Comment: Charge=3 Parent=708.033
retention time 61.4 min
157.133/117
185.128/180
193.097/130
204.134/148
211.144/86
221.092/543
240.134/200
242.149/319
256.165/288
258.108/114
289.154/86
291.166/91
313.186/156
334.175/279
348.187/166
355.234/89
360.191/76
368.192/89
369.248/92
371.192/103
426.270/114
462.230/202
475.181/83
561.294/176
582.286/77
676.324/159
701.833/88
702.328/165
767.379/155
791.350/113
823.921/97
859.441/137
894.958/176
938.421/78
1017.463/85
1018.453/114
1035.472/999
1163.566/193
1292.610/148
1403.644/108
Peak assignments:
204.13	y2
291.17	y3
348.19	y4
462.23	y5
561.29	y6
676.32	y7
791.35	y8
938.42	y9
1035.47	y10
1163.57	y11
582.29	y11++
1292.61	y12
767.38	y14++
823.92	y15++
859.44	y16++
894.96	y17++
221.09	b2
334.18	b3
1017.46	y10-H2O
1018.45	y10-NH3
1403.64	y13-NH3
701.83	y13-H2O++
702.33	y13-NH3++
193.10	a2
157.13	int(LA-CO)
185.13	int(LA)
242.15	int(LQ)
256.17	int(LAA)
258.11	int(QE)
313.19	int(GLAA)
355.23	int(LLQ)
369.25	int(LAAL)
371.19	int(LQE)
426.27	int(ALLQ)
475.18	int(PFDD)
What it could be:
1. YGLAALLQEKPFDDVNGSGK (99%)
Mods: none | Explained intensity: 92% | Bond coverage: 16 of 19 | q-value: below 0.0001 | Source protein: GLNA, glutamine synthase (GLNA, B7G6Q6) | Position in protein: 331-350 | Taxon: Phaeodactylum tricornutum | Precursor neutral mass: 2121.077 Da | Stretches of unproven order: Y1-G2, L7-Q8, G19-K20

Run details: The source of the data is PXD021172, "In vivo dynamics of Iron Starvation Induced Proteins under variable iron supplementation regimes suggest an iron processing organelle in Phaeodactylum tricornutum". Sample: Phaeodactylum tricornutum. Experimental condition: material: cells. Enzyme: trypsin. Source instrument: Q Exactive Plus.